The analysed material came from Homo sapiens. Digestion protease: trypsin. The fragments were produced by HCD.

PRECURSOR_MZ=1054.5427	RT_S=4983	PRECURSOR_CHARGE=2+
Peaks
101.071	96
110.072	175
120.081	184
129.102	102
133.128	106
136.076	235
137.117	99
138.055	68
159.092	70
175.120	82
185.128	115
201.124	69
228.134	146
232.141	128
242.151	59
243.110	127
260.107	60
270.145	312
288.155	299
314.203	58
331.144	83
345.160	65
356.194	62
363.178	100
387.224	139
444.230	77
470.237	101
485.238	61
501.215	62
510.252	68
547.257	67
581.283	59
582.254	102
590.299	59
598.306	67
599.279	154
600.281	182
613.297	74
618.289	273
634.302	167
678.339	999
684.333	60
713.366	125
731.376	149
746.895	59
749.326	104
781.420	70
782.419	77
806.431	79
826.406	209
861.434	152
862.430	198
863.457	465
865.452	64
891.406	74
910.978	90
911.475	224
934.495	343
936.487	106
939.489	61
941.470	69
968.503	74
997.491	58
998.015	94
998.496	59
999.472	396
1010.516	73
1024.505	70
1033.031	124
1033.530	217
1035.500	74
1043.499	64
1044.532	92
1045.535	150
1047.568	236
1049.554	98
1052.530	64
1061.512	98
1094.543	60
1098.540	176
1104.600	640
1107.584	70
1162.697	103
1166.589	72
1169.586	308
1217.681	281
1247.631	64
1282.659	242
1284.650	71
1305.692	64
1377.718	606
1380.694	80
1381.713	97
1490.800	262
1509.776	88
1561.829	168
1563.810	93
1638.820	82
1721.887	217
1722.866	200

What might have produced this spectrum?
SSIVC(cam)AIC(cam)LGLAGKPAFMGR
ID confidence: high

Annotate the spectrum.
175.120,y1
232.141,y2
363.178,y3
510.252,y4
581.283,y5
678.339,y6
806.431,y7
863.457,y8
934.495,y9
1047.568,y10
1104.600,y11
1217.681,y12
1377.718,y13
1490.800,y14
1561.829,y15
781.420,y15²⁺
1721.887,y16
861.434,y16²⁺
910.978,y17²⁺
288.155,b3
387.224,b4
547.257,b5
618.289,b6
731.376,b7
891.406,b8
1061.512,b10
270.145,b3-H2O
600.281,b6-H2O
713.366,b7-H2O
1043.499,b10-H2O
1284.650,b13-H2O
1509.776,b15-H2O
590.299,a6
1045.535,prec-H2O²⁺
185.128,internal AI
201.124,internal SI
242.151,internal GLA
260.107,internal VC(cam)
331.144,internal VC(cam)A
345.160,internal C(cam)AI
444.230,internal IVC(cam)A
120.081,immonium F